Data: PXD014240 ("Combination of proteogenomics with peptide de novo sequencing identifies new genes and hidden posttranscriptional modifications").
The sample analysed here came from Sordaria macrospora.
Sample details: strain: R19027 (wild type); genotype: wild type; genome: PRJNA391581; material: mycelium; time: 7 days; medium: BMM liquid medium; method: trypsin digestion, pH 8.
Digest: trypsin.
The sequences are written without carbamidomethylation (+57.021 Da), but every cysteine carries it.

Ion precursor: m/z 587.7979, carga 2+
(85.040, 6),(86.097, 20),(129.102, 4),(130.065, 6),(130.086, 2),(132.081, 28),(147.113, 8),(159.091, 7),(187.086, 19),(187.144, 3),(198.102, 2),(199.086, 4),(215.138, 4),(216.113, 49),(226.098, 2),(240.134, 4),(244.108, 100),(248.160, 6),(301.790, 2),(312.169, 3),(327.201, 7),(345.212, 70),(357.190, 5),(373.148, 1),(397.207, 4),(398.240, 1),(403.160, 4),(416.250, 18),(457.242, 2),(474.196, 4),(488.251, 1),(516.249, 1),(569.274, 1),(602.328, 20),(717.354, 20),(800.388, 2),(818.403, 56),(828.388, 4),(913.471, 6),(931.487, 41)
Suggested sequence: GWLTDWAPTK 0.99
Modifications: none
Molecular formula: C56H79N13O15
Calculated mass: 1173.5819 Da
Intensity explained: 84%
Cleavages seen: 8 of 9
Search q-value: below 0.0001
Measured neutral mass: 1173.581 Da
What each peak is: 86.10: immonium L/I, 129.10: y1-H2O, 130.09: y1-NH3, 147.11: y1, 159.09: immonium W, 187.14: LT-CO internal, 215.14: LT internal, 216.11: a2, 226.10: b2-H2O, 244.11: b2, 248.16: y2, 327.20: y3-H2O, 345.21: y3, 357.19: b3, 373.15: DWA internal, 398.24: y4-H2O, 403.16: TDW internal, 416.25: y4, 457.24: y8-H2O++, 474.20: TDWA internal, 602.33: y5, 717.35: y6, 800.39: y7-H2O, 818.40: y7, 913.47: y8-H2O, 931.49: y8